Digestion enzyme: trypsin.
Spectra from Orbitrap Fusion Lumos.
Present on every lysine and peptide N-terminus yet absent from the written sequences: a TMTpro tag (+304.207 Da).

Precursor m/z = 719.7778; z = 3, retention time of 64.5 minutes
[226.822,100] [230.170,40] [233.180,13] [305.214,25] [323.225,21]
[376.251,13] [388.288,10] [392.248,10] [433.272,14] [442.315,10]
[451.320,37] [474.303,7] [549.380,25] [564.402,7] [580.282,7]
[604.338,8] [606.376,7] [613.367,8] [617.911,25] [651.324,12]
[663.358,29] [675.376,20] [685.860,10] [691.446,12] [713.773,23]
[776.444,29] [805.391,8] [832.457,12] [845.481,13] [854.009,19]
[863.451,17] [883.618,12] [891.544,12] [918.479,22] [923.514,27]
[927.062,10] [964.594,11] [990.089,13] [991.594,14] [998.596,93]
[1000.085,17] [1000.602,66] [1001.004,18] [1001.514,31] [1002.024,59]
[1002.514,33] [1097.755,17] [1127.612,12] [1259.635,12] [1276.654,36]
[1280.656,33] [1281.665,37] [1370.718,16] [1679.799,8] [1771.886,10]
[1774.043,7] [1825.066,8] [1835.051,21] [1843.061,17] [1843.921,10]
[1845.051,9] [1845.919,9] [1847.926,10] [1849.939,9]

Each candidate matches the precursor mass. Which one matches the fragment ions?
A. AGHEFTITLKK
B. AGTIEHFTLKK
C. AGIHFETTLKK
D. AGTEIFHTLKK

The answer is AGTEIFHTLKK, option D. Matches among the b and y ions: 9 for A, 11 for B, 9 for C and 14 for D.

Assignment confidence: 99%
Marked peaks: 305.214 [cleaved tag], 376.251 [b1], 433.272 [b2], 442.315 [y2++], 451.320 [y1], 549.380 [y4++], 617.911 [y5++], 663.358 [b4], 691.446 [y6++], 713.773 [parent-H2O+++], 776.444 [b5], 854.009 [b10++], 883.618 [y2], 891.544 [y10++], 923.514 [b6], 1097.755 [y4]